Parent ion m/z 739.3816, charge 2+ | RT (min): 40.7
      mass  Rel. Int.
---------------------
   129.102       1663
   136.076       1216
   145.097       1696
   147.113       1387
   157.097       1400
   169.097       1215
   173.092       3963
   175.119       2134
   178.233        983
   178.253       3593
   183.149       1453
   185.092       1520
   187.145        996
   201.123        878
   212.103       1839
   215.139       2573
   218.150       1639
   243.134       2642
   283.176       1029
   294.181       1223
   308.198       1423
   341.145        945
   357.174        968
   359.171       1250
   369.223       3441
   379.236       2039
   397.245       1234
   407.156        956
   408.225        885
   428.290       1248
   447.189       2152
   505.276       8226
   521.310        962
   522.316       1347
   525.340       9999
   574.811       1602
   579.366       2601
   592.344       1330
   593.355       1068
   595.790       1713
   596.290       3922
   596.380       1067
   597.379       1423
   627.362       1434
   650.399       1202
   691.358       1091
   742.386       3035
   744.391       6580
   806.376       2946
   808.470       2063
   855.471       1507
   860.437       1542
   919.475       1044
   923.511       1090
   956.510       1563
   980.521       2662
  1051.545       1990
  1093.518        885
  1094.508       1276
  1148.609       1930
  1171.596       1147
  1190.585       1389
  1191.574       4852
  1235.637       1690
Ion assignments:
* 175.119 = y1
* 369.223 = y3
* 579.366 = y5
* 650.399 = y6
* 808.470 = y8
* 923.511 = y9
* 980.521 = y10
* 1051.545 = y11
* 1148.609 = y12
* 574.811 = y12^2
* 1235.637 = y13
* 243.134 = b2
* 215.139 = a2
* 308.198 = int(PIP)
* 341.145 = int(PAGD)
* 379.236 = int(APIP)
Putative peptide: LESPAGDSAAPIPPR (good, 90%)
Mods: none; Precursor mass error: -5.8 ppm; Backbone bonds with an ion: 10 of 14; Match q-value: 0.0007; Precursor neutral mass: 1476.749 Da; Order not shown by the fragments: L1-E2, S8-A9, P11-I12

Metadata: Species: Moorella thermoacetica ATCC 39073. Conditions of this sample: strain: ATCC 39073. For digestion, trypsin was used. Mass spectrometer Orbitrap Fusion Lumos, fragmentation HCD.